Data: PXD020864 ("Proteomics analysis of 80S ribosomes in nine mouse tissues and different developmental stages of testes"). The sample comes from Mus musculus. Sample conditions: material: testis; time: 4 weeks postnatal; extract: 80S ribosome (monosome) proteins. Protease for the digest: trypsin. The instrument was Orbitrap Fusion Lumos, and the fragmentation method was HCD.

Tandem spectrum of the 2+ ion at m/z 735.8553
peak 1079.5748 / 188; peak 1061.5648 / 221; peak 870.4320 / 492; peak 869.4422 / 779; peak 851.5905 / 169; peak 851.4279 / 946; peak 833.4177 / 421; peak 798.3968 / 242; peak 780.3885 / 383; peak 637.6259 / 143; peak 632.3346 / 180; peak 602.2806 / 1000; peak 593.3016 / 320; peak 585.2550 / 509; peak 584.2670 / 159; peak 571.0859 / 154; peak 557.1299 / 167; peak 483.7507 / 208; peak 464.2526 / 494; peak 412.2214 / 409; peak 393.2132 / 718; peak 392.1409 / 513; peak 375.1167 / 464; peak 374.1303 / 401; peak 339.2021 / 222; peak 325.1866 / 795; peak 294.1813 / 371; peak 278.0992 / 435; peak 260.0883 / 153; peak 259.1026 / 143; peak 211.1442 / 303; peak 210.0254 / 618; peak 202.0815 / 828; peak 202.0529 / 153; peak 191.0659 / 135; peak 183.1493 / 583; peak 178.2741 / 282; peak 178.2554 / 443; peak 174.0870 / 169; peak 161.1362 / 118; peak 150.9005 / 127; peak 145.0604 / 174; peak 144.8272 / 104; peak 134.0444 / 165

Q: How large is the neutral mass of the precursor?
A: 1469.696 Da, calculated as (m/z − 1.00728) × 2.

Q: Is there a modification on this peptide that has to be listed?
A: Negative.

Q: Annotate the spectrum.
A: 134.0444 = y1 | 191.0659 = y2 | 278.0992 = y3 | 392.1409 = y4 | 602.2806 = y6 | 339.2021 = b3 | 798.3968 = b8 | 869.4422 = b9 | 1079.5748 = b11 | 260.0883 = y3-H2O | 374.1303 = y4-H2O | 375.1167 = y4-NH3 | 584.2670 = y6-H2O | 585.2550 = y6-NH3 | 393.2132 = b4-NH3 | 464.2526 = b5-NH3 | 593.3016 = b6-NH3 | 780.3885 = b8-H2O | 851.4279 = b9-H2O | 1061.5648 = b11-H2O | 145.0604 = int SG | 174.0870 = int NS-CO | 183.1493 = int PI-CO | 202.0815 = int NS | 211.1442 = int PI | 259.1026 = int NSG | 325.1866 = int PIN | 412.2214 = int PINS

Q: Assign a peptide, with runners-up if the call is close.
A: QPIAAETSAPINSGD (prob. 0.99)